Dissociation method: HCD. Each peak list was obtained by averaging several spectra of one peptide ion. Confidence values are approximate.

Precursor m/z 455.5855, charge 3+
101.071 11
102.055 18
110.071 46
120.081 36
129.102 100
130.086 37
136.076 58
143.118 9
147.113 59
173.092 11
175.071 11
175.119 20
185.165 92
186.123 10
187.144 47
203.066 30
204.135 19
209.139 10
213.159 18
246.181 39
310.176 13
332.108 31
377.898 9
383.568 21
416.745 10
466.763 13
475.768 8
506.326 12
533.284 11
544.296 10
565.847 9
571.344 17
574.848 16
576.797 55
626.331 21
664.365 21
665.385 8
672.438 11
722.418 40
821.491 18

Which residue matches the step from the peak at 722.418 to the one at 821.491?
Taking the difference yields 99.073, in agreement with valine (V), residue mass 99.068.

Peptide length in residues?
Number of residues: 12.

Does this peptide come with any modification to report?
No reportable modification.

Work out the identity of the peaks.
147.113	y1
310.176	y2
722.418	y6
821.491	y7
475.768	y8²⁺
533.284	y9²⁺
576.797	y10²⁺
626.331	y11²⁺
213.159	b2
129.102	y1-H2O
130.086	y1-NH3
466.763	y8-H2O²⁺
185.165	a2
175.071	internal SD-CO
186.123	internal GK
203.066	internal SD
332.108	internal SDE
102.055	imm(E)
136.076	imm(Y)

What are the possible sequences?
LVSDEVGKNLYK - 99%

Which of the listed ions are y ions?
y1, y2, y6, y7, y8, y9, y10 and y11.